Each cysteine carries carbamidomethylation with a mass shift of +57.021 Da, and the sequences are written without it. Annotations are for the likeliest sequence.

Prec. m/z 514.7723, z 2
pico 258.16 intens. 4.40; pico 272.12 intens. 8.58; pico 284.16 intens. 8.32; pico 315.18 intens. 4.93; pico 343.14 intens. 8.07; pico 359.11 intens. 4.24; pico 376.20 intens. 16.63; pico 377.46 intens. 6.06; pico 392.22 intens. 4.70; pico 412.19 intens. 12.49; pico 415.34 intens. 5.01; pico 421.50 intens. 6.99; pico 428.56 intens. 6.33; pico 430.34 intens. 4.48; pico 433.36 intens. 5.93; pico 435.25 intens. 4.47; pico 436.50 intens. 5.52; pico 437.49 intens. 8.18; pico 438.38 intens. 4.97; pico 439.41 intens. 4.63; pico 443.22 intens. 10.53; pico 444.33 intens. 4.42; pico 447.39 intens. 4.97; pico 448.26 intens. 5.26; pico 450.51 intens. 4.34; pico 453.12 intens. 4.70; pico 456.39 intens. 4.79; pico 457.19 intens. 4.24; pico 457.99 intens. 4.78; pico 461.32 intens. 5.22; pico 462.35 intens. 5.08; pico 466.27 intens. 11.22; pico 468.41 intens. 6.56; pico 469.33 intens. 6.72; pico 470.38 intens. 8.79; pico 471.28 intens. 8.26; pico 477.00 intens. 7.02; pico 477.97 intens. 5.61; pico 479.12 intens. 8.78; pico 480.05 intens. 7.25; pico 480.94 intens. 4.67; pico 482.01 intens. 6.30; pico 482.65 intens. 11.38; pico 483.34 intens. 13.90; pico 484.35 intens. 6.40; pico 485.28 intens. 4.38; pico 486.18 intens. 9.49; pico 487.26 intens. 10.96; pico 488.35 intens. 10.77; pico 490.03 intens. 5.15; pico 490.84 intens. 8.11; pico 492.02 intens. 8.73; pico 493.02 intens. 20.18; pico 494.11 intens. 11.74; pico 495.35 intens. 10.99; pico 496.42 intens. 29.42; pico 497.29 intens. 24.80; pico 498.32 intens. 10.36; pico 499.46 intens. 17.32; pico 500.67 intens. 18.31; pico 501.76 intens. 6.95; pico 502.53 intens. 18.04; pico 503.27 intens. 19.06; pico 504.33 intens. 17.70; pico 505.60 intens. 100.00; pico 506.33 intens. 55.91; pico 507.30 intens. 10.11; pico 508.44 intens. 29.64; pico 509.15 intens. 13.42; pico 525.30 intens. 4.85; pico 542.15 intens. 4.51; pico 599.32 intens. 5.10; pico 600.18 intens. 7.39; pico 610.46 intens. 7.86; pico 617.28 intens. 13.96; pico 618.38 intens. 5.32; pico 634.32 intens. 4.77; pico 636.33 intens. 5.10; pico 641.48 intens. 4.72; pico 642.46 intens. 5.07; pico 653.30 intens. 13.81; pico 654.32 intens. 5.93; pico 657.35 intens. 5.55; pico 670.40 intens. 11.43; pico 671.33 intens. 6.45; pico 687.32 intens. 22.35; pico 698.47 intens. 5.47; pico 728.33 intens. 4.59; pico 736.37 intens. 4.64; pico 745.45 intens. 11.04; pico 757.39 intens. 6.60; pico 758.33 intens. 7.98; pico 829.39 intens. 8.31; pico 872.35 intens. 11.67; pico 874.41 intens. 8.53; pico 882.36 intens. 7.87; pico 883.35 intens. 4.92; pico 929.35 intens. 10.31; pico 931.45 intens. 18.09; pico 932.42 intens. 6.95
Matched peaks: 376.20 = y3 +TQK, 617.28 = y5 +LQ, 745.45 = y6 +Q, 874.41 = y7 +E, 931.45 = y8 +G, 466.27 = y8²⁺, 284.16 = b3 +PGE, 412.19 = b4 +Q, 525.30 = b5 +L, 653.30 = b6 +Q, 882.36 = b8 +TQ, 258.16 = y2-NH3, 487.26 = y4-NH3, 599.32 = y5-H2O, 728.33 = y6-NH3, 636.33 = b6-NH3, 736.37 = b7-H2O, 505.60 = prec-H2O²⁺, 618.38 = y5+i, 654.32 = b6+i, 883.35 = b8+i, 932.42 = y8+i
Candidate peptides:
1) PGEQLQTQK (99%)
Mods: none | Chemical formula: C43H73N13O16 | Calculated monoisotopic mass: 1027.5298 Da | Share of listed intensity explained: 28% | Bond coverage: 7 of 8 | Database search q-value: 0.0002 | Order taken from the database: T7-Q8

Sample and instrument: Instrument and fragmentation method: Orbitrap Fusion ETD, CID. Fragments were measured at unit resolution, so match them within 0.5 m/z. Origin: chemical peptide synthesis.